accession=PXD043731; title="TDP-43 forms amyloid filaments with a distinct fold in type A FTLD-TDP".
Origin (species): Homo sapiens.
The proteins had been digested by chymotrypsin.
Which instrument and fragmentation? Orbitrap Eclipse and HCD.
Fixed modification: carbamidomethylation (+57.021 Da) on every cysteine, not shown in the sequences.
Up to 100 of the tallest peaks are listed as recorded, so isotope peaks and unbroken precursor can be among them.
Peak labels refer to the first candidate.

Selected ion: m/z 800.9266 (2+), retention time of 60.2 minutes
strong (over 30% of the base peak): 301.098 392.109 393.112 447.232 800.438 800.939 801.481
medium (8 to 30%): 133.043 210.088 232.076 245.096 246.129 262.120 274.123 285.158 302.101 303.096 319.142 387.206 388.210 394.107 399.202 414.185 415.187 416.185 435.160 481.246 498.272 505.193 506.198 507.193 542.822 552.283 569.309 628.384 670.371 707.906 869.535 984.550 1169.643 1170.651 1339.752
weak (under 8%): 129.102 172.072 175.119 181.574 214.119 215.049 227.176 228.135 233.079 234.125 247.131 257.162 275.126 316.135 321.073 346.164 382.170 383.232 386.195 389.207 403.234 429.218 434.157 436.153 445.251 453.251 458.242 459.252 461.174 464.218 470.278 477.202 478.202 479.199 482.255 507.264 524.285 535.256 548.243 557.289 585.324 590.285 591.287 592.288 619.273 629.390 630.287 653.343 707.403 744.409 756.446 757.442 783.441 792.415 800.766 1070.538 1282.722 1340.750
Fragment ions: 228.135: int. GIG | 234.125: a2 | 245.096: b2-NH3 | 262.120: b2 | 319.142: b3 | 403.234: y3 | 585.324: y10^2+ | 628.384: y5 | 629.390: y5 isotope | 670.371: y12^2+ | 756.446: y6 | 792.415: p-NH3^2+ | 800.939: p^2+ | 869.535: y7 | 984.550: y8 | 1070.538: b10 | 1169.643: y10 | 1170.651: y10 isotope | 1282.722: y11 | 1339.752: y12 | 1340.750: y12 isotope
Leading candidate: NFGIGQDIQPKRDL - 99%
Modifications: none; Elemental formula: C70H113N21O22; Calculated mass: 1599.8369 Da; Precursor mass error: +1.1 ppm; Observed mass: 1599.839 Da; Cleavage: one end was not made by the enzyme